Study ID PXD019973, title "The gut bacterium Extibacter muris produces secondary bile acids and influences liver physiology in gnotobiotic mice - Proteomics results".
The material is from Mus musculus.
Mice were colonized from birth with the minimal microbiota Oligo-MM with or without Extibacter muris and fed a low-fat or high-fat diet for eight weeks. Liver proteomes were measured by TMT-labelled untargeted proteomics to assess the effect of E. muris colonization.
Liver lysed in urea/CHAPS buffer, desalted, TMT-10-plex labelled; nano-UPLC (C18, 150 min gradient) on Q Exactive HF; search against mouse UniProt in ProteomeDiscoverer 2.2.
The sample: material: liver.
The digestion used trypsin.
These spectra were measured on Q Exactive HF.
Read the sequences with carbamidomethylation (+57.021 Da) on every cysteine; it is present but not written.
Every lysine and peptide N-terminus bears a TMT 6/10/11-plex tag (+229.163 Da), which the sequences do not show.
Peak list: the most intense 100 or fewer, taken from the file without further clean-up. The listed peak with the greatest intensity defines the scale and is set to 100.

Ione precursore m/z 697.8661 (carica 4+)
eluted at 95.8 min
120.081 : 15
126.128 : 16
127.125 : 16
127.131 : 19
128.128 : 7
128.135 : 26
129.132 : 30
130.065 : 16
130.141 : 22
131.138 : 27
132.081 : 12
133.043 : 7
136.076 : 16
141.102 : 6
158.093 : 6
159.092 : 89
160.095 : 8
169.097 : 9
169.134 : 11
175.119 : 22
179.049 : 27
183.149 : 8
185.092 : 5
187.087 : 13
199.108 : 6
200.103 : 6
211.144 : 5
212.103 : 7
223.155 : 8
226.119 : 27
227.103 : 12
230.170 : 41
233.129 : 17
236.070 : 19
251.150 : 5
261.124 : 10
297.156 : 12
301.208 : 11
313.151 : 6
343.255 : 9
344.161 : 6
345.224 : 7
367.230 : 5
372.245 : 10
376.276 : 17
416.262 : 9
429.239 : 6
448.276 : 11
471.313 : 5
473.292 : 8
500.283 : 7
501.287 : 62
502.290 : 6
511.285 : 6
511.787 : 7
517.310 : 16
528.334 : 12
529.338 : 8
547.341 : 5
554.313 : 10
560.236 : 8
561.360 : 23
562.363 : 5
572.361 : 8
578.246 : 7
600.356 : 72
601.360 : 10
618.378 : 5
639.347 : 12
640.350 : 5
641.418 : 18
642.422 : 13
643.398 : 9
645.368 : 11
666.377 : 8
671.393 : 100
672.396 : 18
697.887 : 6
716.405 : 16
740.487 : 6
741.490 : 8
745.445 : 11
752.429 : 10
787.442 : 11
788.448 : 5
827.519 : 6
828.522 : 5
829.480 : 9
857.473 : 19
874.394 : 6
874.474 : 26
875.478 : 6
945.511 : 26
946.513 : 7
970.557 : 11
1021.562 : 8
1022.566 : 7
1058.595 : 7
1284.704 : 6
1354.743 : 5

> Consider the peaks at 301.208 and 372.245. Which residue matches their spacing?
Gap of 71.037 observed, consistent with residue mass 71.037 for alanine (A).

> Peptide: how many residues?
Its length is 25 residues.

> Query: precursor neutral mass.
2787.435 Da, obtained as 4 × (m/z − 1.00728).

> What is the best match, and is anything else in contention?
{"AAEVAWPYTESPQALASAAQTAGLR": "near certain"}

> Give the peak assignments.
mz,ion
126.128,tag reporter
127.125,tag reporter
127.131,tag reporter
128.128,tag reporter
128.135,tag reporter
129.132,tag reporter
130.141,tag reporter
131.138,tag reporter
136.076,immonium Y
158.093,y1-NH3
159.092,immonium W
160.095,immonium W 13C
175.119,y1
185.092,internal SP
200.103,internal QA
226.119,internal PQ
230.170,intact tag
233.129,internal PY-CO
261.124,internal PY
297.156,internal PQA
301.208,b1
313.151,internal SPQ
345.224,y3
372.245,b2
416.262,y4
473.292,a3
500.283,y5-NH3
501.287,b3
502.290,b3 13C
517.310,y5
572.361,a4
578.246,internal PYTES
600.356,b4
601.360,b4 13C
643.398,a5
645.368,y6
671.393,b5
672.396,b5 13C
716.405,y7
787.442,y8
788.448,y8 13C
829.480,a6
857.473,b6
874.474,y9
875.478,y9 13C
945.511,y10
946.513,y10 13C
1058.595,y11
1354.743,y14

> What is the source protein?
Putative hydroxypyruvate isomerase (Hyi, Q8R1F5), residues 34 to 58.

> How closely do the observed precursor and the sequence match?
Calculated m/z 697.8671 implies an error of -1.5 ppm.

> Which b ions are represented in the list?
b1, b2, b3, b4, b5 and b6.